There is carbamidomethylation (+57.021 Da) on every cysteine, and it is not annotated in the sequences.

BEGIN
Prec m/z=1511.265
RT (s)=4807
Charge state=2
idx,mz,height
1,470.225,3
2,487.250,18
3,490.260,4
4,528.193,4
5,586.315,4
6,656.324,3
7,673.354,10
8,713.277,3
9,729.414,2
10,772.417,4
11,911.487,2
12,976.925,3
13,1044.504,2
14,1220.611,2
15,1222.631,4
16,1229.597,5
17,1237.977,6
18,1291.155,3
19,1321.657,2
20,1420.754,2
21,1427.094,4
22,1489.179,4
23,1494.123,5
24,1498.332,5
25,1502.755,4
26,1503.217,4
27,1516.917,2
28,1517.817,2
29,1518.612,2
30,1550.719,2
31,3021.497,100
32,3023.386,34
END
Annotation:
470.225 y4-NH3
487.250 y4
586.315 y5
656.324 y6-NH3
673.354 y6
772.417 y7
911.487 b9-H2O
1220.611 y11
1229.597 b12
1321.657 y12
3021.497 parent
Proposed peptide: AIITLTDSNDNAPQFVTPSYTVSVPENK (probable)
Calculated mass: 3020.4979 Da
Order not shown by the fragments: A1-A12, P13-V16, P18-T21, P25-K28

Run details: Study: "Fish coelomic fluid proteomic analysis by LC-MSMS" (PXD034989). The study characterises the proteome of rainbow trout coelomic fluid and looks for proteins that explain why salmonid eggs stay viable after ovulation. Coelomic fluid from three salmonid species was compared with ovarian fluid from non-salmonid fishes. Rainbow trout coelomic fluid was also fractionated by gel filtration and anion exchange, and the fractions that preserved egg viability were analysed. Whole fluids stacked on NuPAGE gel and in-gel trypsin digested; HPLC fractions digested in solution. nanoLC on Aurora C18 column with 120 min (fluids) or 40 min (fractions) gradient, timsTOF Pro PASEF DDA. The protease here was trypsin. Instrument for these spectra: timsTOF Pro.